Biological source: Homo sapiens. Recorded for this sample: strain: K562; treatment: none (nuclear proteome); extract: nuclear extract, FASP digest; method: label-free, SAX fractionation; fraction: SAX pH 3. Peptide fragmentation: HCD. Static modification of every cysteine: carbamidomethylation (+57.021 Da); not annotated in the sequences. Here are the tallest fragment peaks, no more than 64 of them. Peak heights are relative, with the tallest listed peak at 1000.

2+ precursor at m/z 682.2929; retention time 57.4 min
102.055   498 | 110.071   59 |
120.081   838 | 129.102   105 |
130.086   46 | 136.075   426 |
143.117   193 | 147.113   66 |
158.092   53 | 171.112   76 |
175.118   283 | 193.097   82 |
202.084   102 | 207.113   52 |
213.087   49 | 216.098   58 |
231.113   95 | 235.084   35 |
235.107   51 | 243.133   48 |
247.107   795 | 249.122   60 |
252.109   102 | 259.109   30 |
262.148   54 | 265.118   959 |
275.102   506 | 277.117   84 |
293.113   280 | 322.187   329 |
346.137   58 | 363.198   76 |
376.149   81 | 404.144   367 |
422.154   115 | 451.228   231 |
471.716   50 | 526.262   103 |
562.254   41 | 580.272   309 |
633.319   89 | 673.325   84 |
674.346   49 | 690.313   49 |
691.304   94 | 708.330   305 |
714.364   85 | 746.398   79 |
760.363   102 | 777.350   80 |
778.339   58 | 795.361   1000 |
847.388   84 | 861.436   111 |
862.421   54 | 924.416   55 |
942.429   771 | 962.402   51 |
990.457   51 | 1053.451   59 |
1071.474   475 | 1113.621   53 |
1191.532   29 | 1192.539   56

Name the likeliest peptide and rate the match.
EYEFSQEEFR 0.99

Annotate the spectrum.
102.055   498 a1+ | 110.071   59 ? |
120.081   838 F immonium | 129.102   105 ? |
130.086   46 ? | 136.075   426 Y immonium |
143.117   193 ? | 147.113   66 ? |
158.092   53 y1-NH3+ | 171.112   76 ? |
175.118   283 y1+ | 193.097   82 ? |
202.084   102 ? | 207.113   52 FS-CO internal |
213.087   49 ? | 216.098   58 SQ internal |
231.113   95 ? | 235.084   35 ? |
235.107   51 FS internal | 243.133   48 ? |
247.107   795 ? | 249.122   60 EF-CO internal |
252.109   102 ? | 259.109   30 EF-H2O internal |
262.148   54 ? | 265.118   959 a2+ |
275.102   506 b2-H2O+ | 277.117   84 EF internal |
293.113   280 b2+ | 322.187   329 y2+ |
346.137   58 ? | 363.198   76 ? |
376.149   81 ? | 404.144   367 b3-H2O+ |
422.154   115 b3+ | 451.228   231 y3+ |
471.716   50 y7++ | 526.262   103 ? |
562.254   41 ? | 580.272   309 y4+ |
633.319   89 ? | 673.325   84 ? |
674.346   49 ? | 690.313   49 y5-H2O+ |
691.304   94 y5-NH3+ | 708.330   305 y5+ |
714.364   85 ? | 746.398   79 ? |
760.363   102 ? | 777.350   80 y6-H2O+ |
778.339   58 y6-NH3+ | 795.361   1000 y6+ |
847.388   84 ? | 861.436   111 ? |
862.421   54 ? | 924.416   55 y7-H2O+ |
942.429   771 y7+ | 962.402   51 ? |
990.457   51 ? | 1053.451   59 ? |
1071.474   475 y8+ | 1113.621   53 ? |
1191.532   29 ? | 1192.539   56 ?

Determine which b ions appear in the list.
b2 and b3.

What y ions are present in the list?
y1, y2, y3, y4, y5, y6, y7 and y8.

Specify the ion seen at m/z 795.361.
m/z 795.361 is identified as y6+, representing the last 6 residues (SQEEFR), charge 1+.

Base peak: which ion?
Peak at m/z 795.361, assigned y6+: the last 6 residues (SQEEFR), charge 1+.